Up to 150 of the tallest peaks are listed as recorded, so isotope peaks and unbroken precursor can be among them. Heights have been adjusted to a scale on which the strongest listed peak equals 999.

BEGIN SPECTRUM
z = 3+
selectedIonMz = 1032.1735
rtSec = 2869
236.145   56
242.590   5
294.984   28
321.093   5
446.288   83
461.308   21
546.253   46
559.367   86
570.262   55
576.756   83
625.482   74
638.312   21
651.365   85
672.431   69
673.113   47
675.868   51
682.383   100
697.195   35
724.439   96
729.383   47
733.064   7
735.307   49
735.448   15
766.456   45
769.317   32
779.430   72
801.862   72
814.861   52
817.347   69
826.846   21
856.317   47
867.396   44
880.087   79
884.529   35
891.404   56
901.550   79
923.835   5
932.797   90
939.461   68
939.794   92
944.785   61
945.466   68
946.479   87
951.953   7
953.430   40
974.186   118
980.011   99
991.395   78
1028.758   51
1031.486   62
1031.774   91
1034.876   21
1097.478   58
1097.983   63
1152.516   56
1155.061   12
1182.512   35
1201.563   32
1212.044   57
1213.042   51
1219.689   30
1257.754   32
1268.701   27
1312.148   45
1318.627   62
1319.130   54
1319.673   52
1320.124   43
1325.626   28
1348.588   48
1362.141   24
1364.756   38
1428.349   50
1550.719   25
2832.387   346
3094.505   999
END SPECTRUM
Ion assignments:
* 559.367 = y5
* 672.431 = y6 +L
* 901.550 = y8 +TQ
* 682.383 = y12++
* 1318.627 = y23++
* 2832.387 = y25 +PV
* 1152.516 = b10
* 801.862 = b14++
* 1097.478 = b19++
* 1212.044 = b21++ +TQ
* 884.529 = y8-NH3
* 3094.505 = precursor
* 638.312 = internal PVPESQ
* 1097.983 = b19++ isotope
* 1319.130 = y23++ isotope
Best candidate: YVPVPESQHDDFTSEPTTYTQLLASIR (high, 90%)
Modified residues: none | Matched intensity: 42% | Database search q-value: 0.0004 | Source protein: Uncharacterized protein (CHLRE_09g392579v5, A8J070) | Residues: 84-110 | Observed mass: 3093.499 Da | Stretches of unproven order: Y1-V2, P3-V4, P5-D10, D11-S14, P16-Y19, T20-Q21, L23-R27

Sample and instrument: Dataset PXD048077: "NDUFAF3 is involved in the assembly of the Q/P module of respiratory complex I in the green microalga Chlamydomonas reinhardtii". Sample organism: Chlamydomonas reinhardtii. The sample: material: purified mitochondria; extract: immunoprecipitation eluate. Protease for the digest: trypsin. Measured on Q Exactive.